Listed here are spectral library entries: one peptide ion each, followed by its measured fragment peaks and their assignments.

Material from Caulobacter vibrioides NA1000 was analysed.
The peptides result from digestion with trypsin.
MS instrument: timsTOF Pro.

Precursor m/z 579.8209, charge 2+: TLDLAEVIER
304.1527 | 3
329.1528 | 3
330.1635 | 32 b(3)
358.6971 | 3 y(6)^2
371.1625 | 2
371.1931 | 2
385.2475 | 2
397.2401 | 1
408.0686 | 3
415.2474 | 12 y(7)^2
417.2457 | 3 y(3)
421.2272 | 3
425.2537 | 2
427.2184 | 2
440.2577 | 2
443.2504 | 4 b(4)
468.2083 | 3
469.2470 | 4
470.2423 | 2
471.2627 | 2
482.2609 | 2
491.0673 | 3
496.2754 | 5 b(5)-H2O
502.2503 | 2
514.2864 | 10 b(5)
516.3125 | 14 y(4)
519.7031 | 1
522.7651 | 4
532.2062 | 2
572.3297 | 3
584.8417 | 3
596.8273 | 3
625.3260 | 2 b(6)-H2O
629.2999 | 2
629.3555 | 2
643.3389 | 4 b(6)
645.3589 | 34 y(5)
647.6005 | 1
677.3099 | 3
714.4119 | 2
715.2501 | 2
715.6059 | 2
716.3911 | 69 y(6)
725.3306 | 2
734.9106 | 2
753.2896 | 1
822.4048 | 2
829.4788 | 45 y(7)
837.4677 | 2 b(8)-H2O
841.2296 | 1
881.4023 | 2
926.4794 | 2 y(8)-H2O
929.5039 | 2
944.5015 | 100 y(8)
945.3235 | 1
946.0964 | 3
974.3258 | 2
984.5295 | 2 b(9)
1157.4418 | 21
Confidence: 0.99

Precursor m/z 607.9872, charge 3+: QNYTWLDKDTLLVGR
232.1428 | 5 y(2)
300.0272 | 4
331.2074 | 16 y(3)
344.1172 | 6
409.5350 | 6
416.3987 | 4
427.2643 | 5 y(4)-NH3
428.0698 | 4
428.2664 | 8
441.0156 | 5
444.2927 | 27 y(4)
448.2243 | 5
451.2735 | 4 y(8)^2
458.4059 | 7
470.8537 | 6
472.1775 | 5
472.9383 | 6
473.1552 | 4
473.2414 | 6
477.9620 | 6
490.1957 | 15 b(4)-NH3
491.0322 | 4
503.2445 | 4
508.7891 | 11 y(9)^2
527.5878 | 8
529.2623 | 4
532.7068 | 6
545.7084 | 6
547.2187 | 4
553.0609 | 5
557.3686 | 8 y(5)
558.1558 | 4
564.2853 | 4
568.6609 | 5
569.7679 | 9
572.3107 | 4
593.2659 | 6
595.9766 | 11
596.6489 | 8
599.2941 | 4
601.9890 | 29 p-H2O^3
614.3938 | 5
617.2859 | 4
658.2606 | 7
658.4228 | 17 y(6)
659.8597 | 4
660.8730 | 5
671.2859 | 4
683.7747 | 5
689.8376 | 7 b(11)^2
699.8947 | 9 y(12)-H2O^2
711.8198 | 4
766.2877 | 4
773.4501 | 16 y(7)
782.4371 | 5
789.8828 | 6
844.4016 | 5
847.9450 | 11
852.9356 | 5
881.4635 | 5
1315.7504 | 36 y(11)
1416.7828 | 14 y(12)
1579.8503 | 18 y(13)
1803.9445 | 100
Confidence: 0.99